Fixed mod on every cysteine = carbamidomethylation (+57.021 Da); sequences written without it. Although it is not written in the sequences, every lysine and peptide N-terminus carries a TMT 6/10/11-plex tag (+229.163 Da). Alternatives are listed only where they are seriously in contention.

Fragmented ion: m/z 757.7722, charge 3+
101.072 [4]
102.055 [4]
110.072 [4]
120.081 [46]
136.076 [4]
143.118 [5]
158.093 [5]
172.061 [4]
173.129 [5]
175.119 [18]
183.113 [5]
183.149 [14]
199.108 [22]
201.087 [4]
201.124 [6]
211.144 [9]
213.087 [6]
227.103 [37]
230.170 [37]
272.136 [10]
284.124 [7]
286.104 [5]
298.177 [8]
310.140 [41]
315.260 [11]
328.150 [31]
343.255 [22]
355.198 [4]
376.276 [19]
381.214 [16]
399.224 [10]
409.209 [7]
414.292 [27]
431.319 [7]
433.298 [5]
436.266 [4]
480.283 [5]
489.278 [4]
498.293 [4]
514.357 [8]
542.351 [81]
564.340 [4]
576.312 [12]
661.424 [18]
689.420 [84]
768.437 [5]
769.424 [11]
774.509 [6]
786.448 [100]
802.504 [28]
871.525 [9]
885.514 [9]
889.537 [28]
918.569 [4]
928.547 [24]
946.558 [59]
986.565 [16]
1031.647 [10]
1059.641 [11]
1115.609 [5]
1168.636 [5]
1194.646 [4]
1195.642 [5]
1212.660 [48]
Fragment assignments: Q immonium at 101.072 | E immonium at 102.055 | F immonium at 120.081 | y(1)-NH3+ at 158.093 | int LS-CO at 173.129 | y(1)+ at 175.119 | int LS-H2O at 183.113 | int IP-CO at 183.149 | int PE-CO at 199.108 | int LS at 201.124 | int IP at 211.144 | int PE at 227.103 | tag ion at 230.170 | y(2)-NH3+ at 272.136 | int TVP at 298.177 | int PET-H2O at 310.140 | a(1)+ at 315.260 | int PET at 328.150 | b(1)+ at 343.255 | int SGIP at 355.198 | int PLST at 399.224 | b(2)+ at 414.292 | y(4)+ at 489.278 | int PLSTV at 498.293 | a(3)+ at 514.357 | b(3)+ at 542.351 | y(5)+ at 576.312 | a(4)+ at 661.424 | b(4)+ at 689.420 | y(7)-H2O+ at 768.437 | y(7)-NH3+ at 769.424 | a(5)+ at 774.509 | y(7)+ at 786.448 | b(5)+ at 802.504 | b(6)-H2O+ at 871.525 | y(8)+ at 885.514 | b(6)+ at 889.537 | b(7)-H2O+ at 928.547 | b(7)+ at 946.558 | y(9)+ at 986.565 | a(8)+ at 1031.647 | b(8)+ at 1059.641 | y(10)+ at 1115.609 | y(11)-H2O+ at 1194.646 | y(11)-NH3+ at 1195.642 | y(11)+ at 1212.660
Suggested sequence: IAQFLSGIPETVPLSTVNR, 99%
Chemical formula: C100[13C]4H172N25[15N]O30
Calculated mass: 2270.2837 Da
Matched intensity: 89%
Bond coverage: 15 of 18
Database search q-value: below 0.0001
Measured neutral mass: 2270.295 Da
Order taken from the database: P13-L14, T16-N18

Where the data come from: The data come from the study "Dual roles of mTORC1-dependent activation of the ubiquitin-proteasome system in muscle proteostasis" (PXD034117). The sample was taken from Mus musculus. Experimental condition: material: skeletal muscle. The proteins were cleaved with trypsin. Spectra were acquired on Q Exactive HF.